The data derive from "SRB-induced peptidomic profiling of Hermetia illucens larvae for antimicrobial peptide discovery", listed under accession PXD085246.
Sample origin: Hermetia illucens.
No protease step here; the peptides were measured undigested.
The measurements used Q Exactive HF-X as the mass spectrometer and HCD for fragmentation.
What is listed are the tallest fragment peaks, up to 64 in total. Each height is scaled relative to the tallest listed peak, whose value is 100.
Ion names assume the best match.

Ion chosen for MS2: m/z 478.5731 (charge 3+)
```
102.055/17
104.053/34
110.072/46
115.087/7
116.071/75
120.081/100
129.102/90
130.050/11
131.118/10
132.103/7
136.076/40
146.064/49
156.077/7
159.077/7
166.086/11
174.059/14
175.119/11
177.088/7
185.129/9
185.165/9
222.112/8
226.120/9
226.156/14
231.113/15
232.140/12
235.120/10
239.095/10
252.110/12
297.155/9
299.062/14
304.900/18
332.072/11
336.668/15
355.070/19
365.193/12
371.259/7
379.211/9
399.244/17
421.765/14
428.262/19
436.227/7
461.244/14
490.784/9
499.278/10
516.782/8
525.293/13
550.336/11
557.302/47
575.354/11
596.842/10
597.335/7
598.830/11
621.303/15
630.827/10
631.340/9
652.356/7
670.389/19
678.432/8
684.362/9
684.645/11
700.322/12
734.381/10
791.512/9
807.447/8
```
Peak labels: 175.119 -> y1 +R, 232.140 -> y2 +G, 621.303 -> y5 +EM(+15.99)I, 734.381 -> y6 +L, 436.227 -> y7²⁺ +H, 557.302 -> y9²⁺ +KN, 630.827 -> y10²⁺ +F, 174.059 -> b1 +(+42.01)-M, 700.322 -> b5, 428.262 -> y4-CH4SO, 670.389 -> y6-CH4SO, 807.447 -> y7-CH4SO, 525.293 -> y9-CH4SO²⁺, 598.830 -> y10-CH4SO²⁺, 146.064 -> a1, 365.193 -> NHL internal, 102.055 -> immonium E, 104.053 -> immonium M, 110.072 -> immonium H, 120.081 -> immonium F
Likeliest peptide: (+42.01)-MFKNHLEM(+15.99)IGR
Match confidence: 99%
PTMs: acetylation on the N-terminus and oxidation on M8; Formula: C62H100N18O17S2; Monoisotopic mass: 1432.6955 Da; Error: +1.4 ppm; Neutral mass: 1432.697 Da; Stretches of unproven order: K3-N4, E7-I9